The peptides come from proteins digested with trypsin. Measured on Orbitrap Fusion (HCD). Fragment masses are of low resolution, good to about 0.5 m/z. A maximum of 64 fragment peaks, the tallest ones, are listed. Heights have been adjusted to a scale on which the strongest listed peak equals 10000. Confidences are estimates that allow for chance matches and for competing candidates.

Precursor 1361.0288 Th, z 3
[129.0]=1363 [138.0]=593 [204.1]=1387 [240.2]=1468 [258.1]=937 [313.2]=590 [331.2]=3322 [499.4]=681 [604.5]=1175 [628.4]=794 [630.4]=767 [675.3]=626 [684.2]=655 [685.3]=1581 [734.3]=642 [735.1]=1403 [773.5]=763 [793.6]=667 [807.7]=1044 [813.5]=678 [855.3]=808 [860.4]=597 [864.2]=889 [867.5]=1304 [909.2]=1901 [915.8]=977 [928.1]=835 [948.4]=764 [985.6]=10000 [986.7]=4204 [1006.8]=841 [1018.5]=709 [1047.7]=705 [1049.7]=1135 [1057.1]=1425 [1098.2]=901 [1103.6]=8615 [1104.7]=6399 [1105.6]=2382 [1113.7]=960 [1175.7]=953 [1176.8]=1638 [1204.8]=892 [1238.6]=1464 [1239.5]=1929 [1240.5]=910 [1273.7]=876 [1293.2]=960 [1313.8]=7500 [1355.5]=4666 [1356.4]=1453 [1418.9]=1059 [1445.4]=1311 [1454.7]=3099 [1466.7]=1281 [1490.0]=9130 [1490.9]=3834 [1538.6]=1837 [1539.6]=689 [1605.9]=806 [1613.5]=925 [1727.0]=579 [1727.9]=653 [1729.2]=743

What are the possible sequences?
RQAFTPSSTMMEVFLQEKPPAVATSTAAPPPPSSPLPSK
P(correct): 99%

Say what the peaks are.
129.0 [y1-H2O or a1]; 313.2 [y3-H2O]; 331.2 [y3]; 604.5 [b5]; 628.4 [y6]; 734.3 [b13²⁺]; 807.7 [b14²⁺]; 864.2 [b15²⁺]; 928.1 [b16²⁺ or y20-H2O²⁺]; 985.6 [y21²⁺]; 1049.7 [y22²⁺]; 1103.6 [y11]; 1104.7 [y11+i]; 1238.6 [b11 or b22²⁺]; 1355.5 [parent-H2O³⁺]; 1418.9 [b26²⁺]; 1445.4 [b27-H2O²⁺]; 1454.7 [b27²⁺]; 1466.7 [b13]; 1490.0 [b28²⁺]; 1538.6 [b29²⁺]; 1605.9 [y17]; 1727.0 [b15]; 1727.9 [b15+i]

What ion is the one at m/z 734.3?
The m/z 734.3 peak is b13²⁺, meaning the first 13 residues (RQAFTPSSTMMEV), charge 2+.

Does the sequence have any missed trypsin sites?
No cut occurred after R1, so the count is 1.